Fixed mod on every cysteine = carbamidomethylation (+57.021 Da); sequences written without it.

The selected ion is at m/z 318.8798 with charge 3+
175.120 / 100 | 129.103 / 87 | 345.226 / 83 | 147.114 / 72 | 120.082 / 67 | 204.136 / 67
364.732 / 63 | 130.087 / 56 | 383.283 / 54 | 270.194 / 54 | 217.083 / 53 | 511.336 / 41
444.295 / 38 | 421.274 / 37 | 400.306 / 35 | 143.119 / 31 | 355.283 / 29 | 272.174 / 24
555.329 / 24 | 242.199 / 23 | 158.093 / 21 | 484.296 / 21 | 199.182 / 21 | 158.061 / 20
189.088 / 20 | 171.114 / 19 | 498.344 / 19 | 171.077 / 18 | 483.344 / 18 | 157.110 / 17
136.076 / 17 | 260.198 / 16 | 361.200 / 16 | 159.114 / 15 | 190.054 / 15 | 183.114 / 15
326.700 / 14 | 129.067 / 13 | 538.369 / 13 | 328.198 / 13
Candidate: RLLQVGIR (secure)
Modifications: none; Theoretical neutral mass: 953.6134 Da; Precursor error: +4.3 ppm; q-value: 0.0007; Measured neutral mass: 953.618 Da
Peak labels:
175.120 / 100 (y1) | 129.103 / 87 (n/a) | 345.226 / 83 (y3) | 147.114 / 72 (n/a) | 120.082 / 67 (n/a) | 204.136 / 67 (n/a)
364.732 / 63 (n/a) | 130.087 / 56 (n/a) | 383.283 / 54 (b3) | 270.194 / 54 (b2) | 217.083 / 53 (n/a) | 511.336 / 41 (b4)
444.295 / 38 (y4) | 421.274 / 37 (n/a) | 400.306 / 35 (n/a) | 143.119 / 31 (n/a) | 355.283 / 29 (a3) | 272.174 / 24 (n/a)
555.329 / 24 (y5-NH3) | 242.199 / 23 (a2) | 158.093 / 21 (y1-NH3) | 484.296 / 21 (n/a) | 199.182 / 21 (n/a) | 158.061 / 20 (n/a)
189.088 / 20 (n/a) | 171.114 / 19 (n/a) | 498.344 / 19 (n/a) | 171.077 / 18 (n/a) | 483.344 / 18 (a4) | 157.110 / 17 (y1-H2O)
136.076 / 17 (n/a) | 260.198 / 16 (n/a) | 361.200 / 16 (n/a) | 159.114 / 15 (n/a) | 190.054 / 15 (n/a) | 183.114 / 15 (n/a)
326.700 / 14 (n/a) | 129.067 / 13 (n/a) | 538.369 / 13 (n/a) | 328.198 / 13 (y3-NH3)

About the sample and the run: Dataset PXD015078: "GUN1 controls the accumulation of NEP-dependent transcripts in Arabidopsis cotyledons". The sample was sourced from Arabidopsis thaliana. The sample: strain: Col-0; genotype: wild type; material: seedlings (cotyledons); treatment: lincomycin; time: 6 days after sowing; extract: soluble protein fraction. Protease used: trypsin. The spectra were recorded on Q Exactive.